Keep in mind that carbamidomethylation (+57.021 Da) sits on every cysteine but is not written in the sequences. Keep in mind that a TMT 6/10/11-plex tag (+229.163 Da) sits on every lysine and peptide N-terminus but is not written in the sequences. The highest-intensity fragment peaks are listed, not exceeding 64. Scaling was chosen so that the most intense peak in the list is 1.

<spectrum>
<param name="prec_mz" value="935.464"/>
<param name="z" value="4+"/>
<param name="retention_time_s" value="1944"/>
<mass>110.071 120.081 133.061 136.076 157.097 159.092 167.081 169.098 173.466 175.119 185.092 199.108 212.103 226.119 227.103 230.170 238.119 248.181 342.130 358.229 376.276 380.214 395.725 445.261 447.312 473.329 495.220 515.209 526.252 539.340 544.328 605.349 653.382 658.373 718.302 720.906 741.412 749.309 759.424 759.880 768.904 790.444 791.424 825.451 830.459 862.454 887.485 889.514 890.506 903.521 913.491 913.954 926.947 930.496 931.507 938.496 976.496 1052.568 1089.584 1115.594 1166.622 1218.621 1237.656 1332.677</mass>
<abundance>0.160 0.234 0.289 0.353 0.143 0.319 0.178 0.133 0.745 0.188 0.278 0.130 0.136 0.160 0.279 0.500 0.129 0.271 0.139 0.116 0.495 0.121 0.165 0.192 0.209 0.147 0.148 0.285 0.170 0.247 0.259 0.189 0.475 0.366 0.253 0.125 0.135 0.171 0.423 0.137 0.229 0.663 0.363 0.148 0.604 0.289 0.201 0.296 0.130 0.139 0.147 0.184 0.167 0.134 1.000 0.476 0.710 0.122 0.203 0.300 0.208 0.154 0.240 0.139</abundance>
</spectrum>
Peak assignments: 110.071 [imm(H)], 136.076 [imm(Y)], 157.097 [internal-PS-CO], 167.081 [internal-PS-H2O], 185.092 [internal-PS], 199.108 [internal-TP], 227.103 [internal-PE], 230.170 [whole tag], 342.130 [internal-DPE], 358.229 [b1], 376.276 [y1], 395.725 [y4++], 445.261 [b2], 526.252 [internal-PEIAD], 539.340 [y2], 544.328 [b3], 653.382 [y3], 658.373 [b4], 741.412 [b5-H2O], 759.424 [b5], 768.904 [y11++], 790.444 [y4], 825.451 [y12++], 830.459 [b6], 889.514 [y5], 913.491 [b7-H2O], 931.507 [b7], 938.496 [y14++], 1052.568 [y6], 1115.594 [b9], 1166.622 [y7], 1237.656 [y8]
Candidate sequences:
#1 QSVNTATPSPSAGTGYDPEIADIANYVHNYK	probable
Mods: only the fixed ones
Chemical formula: C159[13C]8H254N40[15N]2O55
Intensity explained: 57%
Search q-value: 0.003
Specificity: one end was not made by the enzyme
Residues the ladder does not order: P8-S9, P10-D17, P18-E19, A21-I23

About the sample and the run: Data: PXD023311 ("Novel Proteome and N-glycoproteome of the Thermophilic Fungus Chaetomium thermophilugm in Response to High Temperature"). Origin (species): Thermochaetoides thermophila. Sample conditions: strain: CGMCC 3.17990; material: mycelium; medium: CCM medium; time: 3 days growth; temperature: 30, 50 and 55 °C mixed in one TMT set; fraction: 2. Enzyme used for proteolysis: trypsin. Spectra were recorded on Q Exactive Plus using HCD fragmentation.